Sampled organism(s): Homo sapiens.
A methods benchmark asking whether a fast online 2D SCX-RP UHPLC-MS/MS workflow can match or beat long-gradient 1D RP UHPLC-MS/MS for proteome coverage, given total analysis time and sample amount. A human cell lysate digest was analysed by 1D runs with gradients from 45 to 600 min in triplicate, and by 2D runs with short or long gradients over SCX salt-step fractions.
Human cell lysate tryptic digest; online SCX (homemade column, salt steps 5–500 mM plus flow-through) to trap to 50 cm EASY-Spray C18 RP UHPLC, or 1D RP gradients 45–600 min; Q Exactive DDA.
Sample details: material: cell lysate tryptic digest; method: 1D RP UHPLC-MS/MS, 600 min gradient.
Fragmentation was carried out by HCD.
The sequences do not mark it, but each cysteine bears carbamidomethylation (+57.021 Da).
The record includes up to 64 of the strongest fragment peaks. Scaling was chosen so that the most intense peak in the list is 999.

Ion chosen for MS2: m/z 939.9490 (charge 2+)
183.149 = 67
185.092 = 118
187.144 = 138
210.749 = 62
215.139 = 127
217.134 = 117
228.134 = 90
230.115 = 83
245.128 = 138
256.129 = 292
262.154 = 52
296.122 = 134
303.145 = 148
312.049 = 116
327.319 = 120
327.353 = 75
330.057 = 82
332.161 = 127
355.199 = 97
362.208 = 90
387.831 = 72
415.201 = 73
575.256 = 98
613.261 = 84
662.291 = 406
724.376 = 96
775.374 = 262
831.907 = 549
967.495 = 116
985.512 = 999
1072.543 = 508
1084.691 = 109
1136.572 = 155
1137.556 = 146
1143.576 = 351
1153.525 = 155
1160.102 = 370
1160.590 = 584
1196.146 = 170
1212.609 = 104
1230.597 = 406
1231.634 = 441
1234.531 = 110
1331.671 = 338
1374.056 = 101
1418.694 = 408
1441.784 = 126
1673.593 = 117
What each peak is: 303.145 (y2), 575.256 (y5), 662.291 (y6), 775.374 (y7), 985.512 (y9), 1072.543 (y10), 1143.576 (y11), 1230.597 (y12), 1331.671 (y13), 1418.694 (y14), 831.907 (y16^2), 967.495 (y9-H2O), 1212.609 (y12-H2O), 296.122 (b3-H2O), 185.092 (internal SP), 217.134 (internal PF-CO), 245.128 (internal PF), 256.129 (internal ASP), 332.161 (internal SPF)
Possible identities:
1) ESPFSTSASPLLSGSQHF	confident, 99%
Elemental formula: C83H123N21O29; Share of listed intensity explained: 58%; Source protein: Exportin-1 (XPO1, O14980); Residues: 383-400; Observed mass: 1877.883 Da